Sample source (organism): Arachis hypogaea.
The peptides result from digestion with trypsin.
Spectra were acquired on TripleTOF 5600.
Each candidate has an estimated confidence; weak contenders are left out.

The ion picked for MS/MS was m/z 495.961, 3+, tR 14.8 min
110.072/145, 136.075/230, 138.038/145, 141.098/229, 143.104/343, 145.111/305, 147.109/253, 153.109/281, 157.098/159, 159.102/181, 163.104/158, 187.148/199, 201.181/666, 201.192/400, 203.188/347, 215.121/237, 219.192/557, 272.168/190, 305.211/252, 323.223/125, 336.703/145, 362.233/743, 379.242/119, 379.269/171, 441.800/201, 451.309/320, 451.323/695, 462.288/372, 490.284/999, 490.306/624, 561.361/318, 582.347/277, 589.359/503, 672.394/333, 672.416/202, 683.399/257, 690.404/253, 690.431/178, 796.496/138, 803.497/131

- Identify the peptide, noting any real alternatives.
    [+304.2054]-GQVTLTMK[+304.2054] (99%)

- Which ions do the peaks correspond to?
  305.211 [cleaved tag] | 362.233 [b1+] | 451.323 [y1+] | 490.284 [b2+] | 561.361 [a3+] | 589.359 [b3+] | 672.394 [b4-H2O+] | 683.399 [y3+] | 690.404 [b4+] | 796.496 [y4+] | 803.497 [b5+]

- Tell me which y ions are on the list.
  y1, y3 and y4.

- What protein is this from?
  Elongation factor Ts, mitochondrial (EFTS, A0A444YZQ9), residues 321 to 328.